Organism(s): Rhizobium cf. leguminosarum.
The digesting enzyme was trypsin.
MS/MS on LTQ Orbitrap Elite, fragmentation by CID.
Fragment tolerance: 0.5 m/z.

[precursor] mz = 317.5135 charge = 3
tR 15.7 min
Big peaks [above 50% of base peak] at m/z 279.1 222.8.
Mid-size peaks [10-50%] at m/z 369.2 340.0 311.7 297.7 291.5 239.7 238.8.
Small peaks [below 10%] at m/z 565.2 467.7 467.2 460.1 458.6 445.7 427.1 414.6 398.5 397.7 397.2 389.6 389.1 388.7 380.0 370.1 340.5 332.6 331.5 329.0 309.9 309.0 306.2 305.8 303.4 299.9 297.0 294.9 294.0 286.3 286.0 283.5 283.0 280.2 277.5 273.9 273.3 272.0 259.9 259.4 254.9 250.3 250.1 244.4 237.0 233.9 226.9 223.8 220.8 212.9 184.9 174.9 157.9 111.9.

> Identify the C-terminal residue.
Arginine, written R.

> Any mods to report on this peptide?
Modifications to report: none.

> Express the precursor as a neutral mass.
Computed: 949.519 Da. Method: (m/z − 1.00728) × 3.

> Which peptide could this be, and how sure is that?
DRGPRPPR
Estimated confidence: strong

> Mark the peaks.
y3 369.2 | y7³⁺ 279.1 | b3 329.0 | b5²⁺ 291.5 | b7²⁺ 388.7 | y6²⁺ or b6²⁺ 340.0 | y3 13C 370.1

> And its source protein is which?
Small ribosomal subunit protein bS6 (rpsF, B5ZWC9, Rhizobium leguminosarum), residues 129 to 136; it is shared, with other genes numbering 1.

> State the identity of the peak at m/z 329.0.
At m/z 329.0: b3, corresponding to the first 3 residues (DRG), charge 1+.